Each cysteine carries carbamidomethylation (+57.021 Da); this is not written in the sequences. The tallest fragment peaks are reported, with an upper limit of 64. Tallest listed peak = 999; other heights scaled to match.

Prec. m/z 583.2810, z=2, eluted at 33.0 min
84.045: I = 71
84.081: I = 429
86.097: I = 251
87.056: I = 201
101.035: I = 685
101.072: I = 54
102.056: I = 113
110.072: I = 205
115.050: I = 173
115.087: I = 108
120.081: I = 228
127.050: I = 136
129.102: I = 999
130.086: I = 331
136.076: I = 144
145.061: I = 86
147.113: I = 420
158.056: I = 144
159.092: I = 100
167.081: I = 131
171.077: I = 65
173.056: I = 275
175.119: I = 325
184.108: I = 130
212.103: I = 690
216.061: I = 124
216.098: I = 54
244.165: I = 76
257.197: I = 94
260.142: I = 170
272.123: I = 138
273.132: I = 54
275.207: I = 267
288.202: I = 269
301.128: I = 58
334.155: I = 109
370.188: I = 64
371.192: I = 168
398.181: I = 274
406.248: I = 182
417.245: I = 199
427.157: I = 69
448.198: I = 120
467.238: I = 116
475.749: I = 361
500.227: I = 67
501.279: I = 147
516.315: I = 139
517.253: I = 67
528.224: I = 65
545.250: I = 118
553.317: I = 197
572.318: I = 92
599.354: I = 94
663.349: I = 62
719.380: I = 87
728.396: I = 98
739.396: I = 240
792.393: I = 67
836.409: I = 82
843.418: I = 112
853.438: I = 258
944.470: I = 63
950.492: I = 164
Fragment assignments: y1 +K = 147.113 | y2 +K = 275.207 | y3 +M = 406.248 | y4 +F = 553.317 | y5 +W = 739.396 | y6 +N = 853.438 | y7 +P = 950.492 | y7^2 = 475.749 | b1 +(+43.01)-G = 101.035 | b2 +D = 216.061 | b4 +PN = 427.157 | y1-H2O = 129.102 | y1-NH3 = 130.086 | y2-H2O = 257.197 | y6-NH3 = 836.409 | y7-NH3^2 = 467.238 | int(PNW) = 398.181 | int(NWF) = 448.198 | int(PNWF) = 545.250 | immonium K-NH3 = 84.081 | immonium N = 87.056 | immonium F = 120.081 | immonium W = 159.092
Top candidate: (+43.01)-GDPNWFMKK
Est. probability: 90%
Not ruled out: none in contention
Modified residues: carbamylation on the N-terminus; Elemental formula: C53H76N14O14S; Calculated mass: 1164.5386 Da; Precursor mass error: +7.6 ppm; Explained intensity: 52%; Bonds covered: 8 of 8; From protein: Transgelin (TAGLN, Q01995); Location: 147-155; Organism: Homo sapiens; Observed mass: 1164.547 Da; Residues the ladder does not order: none

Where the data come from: Sampled organism(s): Homo sapiens. Recorded for this sample: material: lung tissue; clinical group: lung squamous cell carcinoma tumor; method: label-free LC-MS/MS, Q Exactive, basic reversed-phase fractionation; fraction: bRPLC fraction 06. The proteins underwent trypsin digestion. Which fragmentation method? HCD.